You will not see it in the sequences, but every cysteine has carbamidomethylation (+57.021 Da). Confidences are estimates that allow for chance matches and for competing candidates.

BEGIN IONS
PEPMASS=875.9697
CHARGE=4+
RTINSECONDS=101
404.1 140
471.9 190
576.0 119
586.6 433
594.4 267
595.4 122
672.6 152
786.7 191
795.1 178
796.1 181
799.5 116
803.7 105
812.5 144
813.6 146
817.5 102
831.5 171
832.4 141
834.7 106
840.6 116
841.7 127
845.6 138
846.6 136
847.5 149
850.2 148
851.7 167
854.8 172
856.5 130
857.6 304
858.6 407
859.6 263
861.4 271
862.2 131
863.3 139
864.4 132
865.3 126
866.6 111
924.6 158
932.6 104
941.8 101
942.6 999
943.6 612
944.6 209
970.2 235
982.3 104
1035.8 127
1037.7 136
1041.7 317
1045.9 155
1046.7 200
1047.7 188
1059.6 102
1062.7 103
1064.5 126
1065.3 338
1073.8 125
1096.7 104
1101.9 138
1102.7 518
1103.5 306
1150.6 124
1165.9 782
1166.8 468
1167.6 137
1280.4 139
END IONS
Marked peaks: {"y7": 845.6, "y8 +P": 942.6, "y8^2": 471.9, "y10^2 +TK": 586.6, "y12^2 +GD": 672.6, "y19^2": 1102.7, "b6": 594.4, "b11": 1150.6, "b11^2": 576.0, "b21^2": 1165.9, "b23^2 +TK": 1280.4, "b8-18": 817.5, "b6+i": 595.4, "y8+i": 943.6}
Ranked matches:
1) [Delta:H(2)C(2)]-VAIANVLKEEGFIEDFKVEGDTKPELELTLK	0.70

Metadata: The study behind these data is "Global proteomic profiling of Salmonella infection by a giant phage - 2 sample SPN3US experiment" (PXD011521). Proteins were proteolysed with trypsin. For these measurements the instrument was LTQ Orbitrap Velos. Fragment masses are of low resolution, good to about 0.5 m/z.